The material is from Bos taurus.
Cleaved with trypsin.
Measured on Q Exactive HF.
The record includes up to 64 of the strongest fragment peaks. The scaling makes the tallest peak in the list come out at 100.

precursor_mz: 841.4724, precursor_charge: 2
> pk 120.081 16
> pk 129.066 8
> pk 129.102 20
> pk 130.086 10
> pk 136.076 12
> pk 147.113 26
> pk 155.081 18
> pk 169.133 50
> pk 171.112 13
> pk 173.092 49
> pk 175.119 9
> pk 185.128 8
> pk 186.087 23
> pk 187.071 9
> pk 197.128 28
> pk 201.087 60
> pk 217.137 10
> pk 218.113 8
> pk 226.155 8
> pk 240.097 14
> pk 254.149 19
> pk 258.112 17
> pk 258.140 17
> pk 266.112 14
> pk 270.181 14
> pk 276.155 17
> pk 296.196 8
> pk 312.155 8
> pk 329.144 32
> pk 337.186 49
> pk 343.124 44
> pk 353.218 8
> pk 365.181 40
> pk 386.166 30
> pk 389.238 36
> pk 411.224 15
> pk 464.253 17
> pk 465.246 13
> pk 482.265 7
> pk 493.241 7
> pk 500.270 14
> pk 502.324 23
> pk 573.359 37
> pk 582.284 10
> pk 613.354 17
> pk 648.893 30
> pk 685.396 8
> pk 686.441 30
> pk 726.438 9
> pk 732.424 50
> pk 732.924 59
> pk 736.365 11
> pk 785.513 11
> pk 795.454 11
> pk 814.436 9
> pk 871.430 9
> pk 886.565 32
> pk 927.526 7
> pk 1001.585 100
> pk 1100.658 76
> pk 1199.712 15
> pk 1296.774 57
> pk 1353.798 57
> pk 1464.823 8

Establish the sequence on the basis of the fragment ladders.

For precursor m/z 841.4724 and charge 2+: neutral mass 1680.930 Da.

y-ion ladder, read starting at the C-terminus, from H2O plus a proton (19.018):
y1 147.113: +128.095 = K
y2 276.155: +129.042 = E
y3 389.238: +113.083 = L/I
y4 502.324: +113.086 = L/I
y5 573.359: +71.035 = A
y6 686.441: +113.082 = L/I
y7 785.513: +99.072 = V
y8 886.565: +101.052 = T
y9 1001.585: +115.020 = D
y10 1100.658: +99.073 = V
y11 1199.712: +99.054 = V
y12 1296.774: +97.062 = P
y13 1353.798: +57.024 = G
Step from the last y ion to MH+: 328.14 = residues left unassigned

b ladder from the N-terminus, baseline proton = 1.007:
b2 201.087: +200.080 = a gap that may be A + E (this step gives no order)
b3 329.144: +128.057 = Q
b4 386.166: +57.022 = G
b6 582.284: +196.118 = a gap that may be P + V (this step gives no order)

From these steps alone: {200.080}QGPVVDTVLALLEK. I and L are not distinguished.

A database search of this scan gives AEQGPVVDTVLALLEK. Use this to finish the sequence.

AE weighs 200.080, for the gap of 200.080.
Its calculated mass is 1680.930 Da, and the precursor gives 1680.930.

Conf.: 99%
Annotation: 129.102: y1-H2O | 130.086: y1-NH3 | 147.113: y1 | 155.081: internal GP | 169.133: internal PV-CO | 173.092: a2 | 185.128: internal LA | 186.087: internal QG | 197.128: internal PV | 201.087: b2 | 254.149: internal GPV | 276.155: y2 | 296.196: internal PVV | 329.144: b3 | 353.218: internal GPVV | 386.166: b4 | 389.238: y3 | 411.224: internal PVVD | 502.324: y4 | 573.359: y5 | 582.284: b6 | 648.893: y12 2+ | 686.441: y6 | 732.424: y14-H2O 2+ | 732.924: y14-NH3 2+ | 785.513: y7 | 886.565: y8 | 1001.585: y9 | 1100.658: y10 | 1199.712: y11 | 1296.774: y12 | 1353.798: y13 | 1464.823: y14-NH3